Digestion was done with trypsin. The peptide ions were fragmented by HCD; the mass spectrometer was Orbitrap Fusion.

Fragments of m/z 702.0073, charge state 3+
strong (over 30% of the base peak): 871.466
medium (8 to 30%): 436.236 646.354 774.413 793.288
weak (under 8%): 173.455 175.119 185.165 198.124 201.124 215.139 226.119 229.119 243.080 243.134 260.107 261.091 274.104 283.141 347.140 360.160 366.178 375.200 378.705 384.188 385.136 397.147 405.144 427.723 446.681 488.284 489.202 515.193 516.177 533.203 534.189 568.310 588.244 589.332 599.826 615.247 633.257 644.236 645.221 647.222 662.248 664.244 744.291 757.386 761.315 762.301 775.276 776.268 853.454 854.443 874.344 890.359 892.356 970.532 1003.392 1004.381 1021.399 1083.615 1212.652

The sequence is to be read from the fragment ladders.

For the precursor at m/z 702.0073 in charge state 3+, the neutral mass is 2103.000 Da.

y ions, from the C-terminus, starting at water plus a proton (19.018):
y1 175.119: +156.101 = R
y3 375.200: +200.081 = a gap consistent with A + E
y4 488.284: +113.084 = L/I
y5 589.332: +101.048 = T
y6 646.354: +57.022 = G
y7 774.413: +128.059 = Q
y8 871.466: +97.053 = P
y9 970.532: +99.066 = V
y10 1083.615: +113.083 = L/I
y11 1212.652: +129.037 = E
MH+ minus the last y ion: 891.36 = a gap that this step does not resolve

Reading from the N-terminal end, the b series starts at a proton (1.007):
b2 260.107: +259.100 = a gap consistent with C(+57.02) + V, or M + Q
b3 347.140: +87.033 = S
b(n) 533.203: +186.063 = a gap consistent with W, or A + D, or E + G
b(n) 664.244: +131.041 = M
b(n) 793.288: +129.044 = E
b(n) 892.356: +99.068 = V
b(n) 1021.399: +129.043 = E

That gives <259.100>S<186.063>MEVELVPQGTL<200.081>R; these steps do not settle the rest. Any L could be I.

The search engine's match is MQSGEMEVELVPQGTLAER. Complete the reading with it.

259.100: MQ, 259.099 by calculation
186.063: GE, 186.064 by calculation
200.081: AE, 200.080 by calculation
Peptide mass: 2102.998 Da (calculated).

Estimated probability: 0.99
Fragment assignments: y1 at 175.119, y3 at 375.200, y4 at 488.284, y5 at 589.332, y6 at 646.354, y7 at 774.413, y8 at 871.466, y8²⁺ at 436.236, y9 at 970.532, y10 at 1083.615, y11 at 1212.652, b2 at 260.107, b3 at 347.140, b5 at 533.203, b6 at 664.244, b7 at 793.288, b8 at 892.356, b9 at 1021.399, y7-NH3 at 757.386, y7-H2O²⁺ at 378.705, y8-H2O at 853.454, y8-NH3 at 854.443, y8-NH3²⁺ at 427.723, b2-NH3 at 243.080, b5-H2O at 515.193, b5-NH3 at 516.177, b6-NH3 at 647.222, b7-H2O at 775.276, b7-NH3 at 776.268, b8-H2O at 874.344, b9-H2O at 1003.392, b9-NH3 at 1004.381, int PQ-CO at 198.124, int EV-CO at 201.124, int TL at 215.139, int PQ at 226.119, int EV at 229.119, int EL at 243.134, int EM at 261.091, int SGE at 274.104, int PQG at 283.141, int MEV at 360.160, int PQGT at 384.188, int SGEM at 405.144, int EMEV at 489.202, int PQGTLA at 568.310